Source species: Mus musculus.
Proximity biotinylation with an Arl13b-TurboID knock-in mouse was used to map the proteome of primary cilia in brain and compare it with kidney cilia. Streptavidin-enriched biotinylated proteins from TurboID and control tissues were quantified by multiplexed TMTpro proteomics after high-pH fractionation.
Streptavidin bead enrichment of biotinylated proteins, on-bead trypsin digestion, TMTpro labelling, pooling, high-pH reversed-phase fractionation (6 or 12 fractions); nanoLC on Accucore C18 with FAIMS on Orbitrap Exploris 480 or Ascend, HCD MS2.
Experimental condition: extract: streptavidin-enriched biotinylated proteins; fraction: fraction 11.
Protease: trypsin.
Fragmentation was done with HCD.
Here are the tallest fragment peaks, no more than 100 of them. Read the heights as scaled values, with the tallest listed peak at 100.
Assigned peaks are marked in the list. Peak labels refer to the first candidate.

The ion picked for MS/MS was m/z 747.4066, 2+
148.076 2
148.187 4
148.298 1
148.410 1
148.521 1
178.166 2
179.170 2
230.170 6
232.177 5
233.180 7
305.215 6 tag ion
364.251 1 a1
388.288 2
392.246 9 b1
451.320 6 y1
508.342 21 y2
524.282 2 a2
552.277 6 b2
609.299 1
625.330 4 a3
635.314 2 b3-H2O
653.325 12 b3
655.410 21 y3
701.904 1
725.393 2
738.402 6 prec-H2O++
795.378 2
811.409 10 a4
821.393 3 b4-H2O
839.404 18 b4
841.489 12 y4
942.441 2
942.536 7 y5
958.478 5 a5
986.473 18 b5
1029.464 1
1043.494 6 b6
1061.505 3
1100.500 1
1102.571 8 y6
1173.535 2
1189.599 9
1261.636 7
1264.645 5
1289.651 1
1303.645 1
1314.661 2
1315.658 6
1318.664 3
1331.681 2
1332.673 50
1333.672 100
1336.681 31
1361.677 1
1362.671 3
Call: (tmtpro)-SC(cam)TWFGK(tmtpro) 0.99
Modifications: a TMTpro tag on the N-terminus, carbamidomethylation on C2 and a TMTpro tag on K7; Chemical formula: C56[13C]14H106N12[15N]4O17S; Calculated mass: 1492.7994 Da; Cleavages seen: 6 of 6; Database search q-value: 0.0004; Organism: Mus musculus; Precursor neutral mass: 1492.799 Da; Cleavage: one end was not made by the enzyme; Order taken from the database: none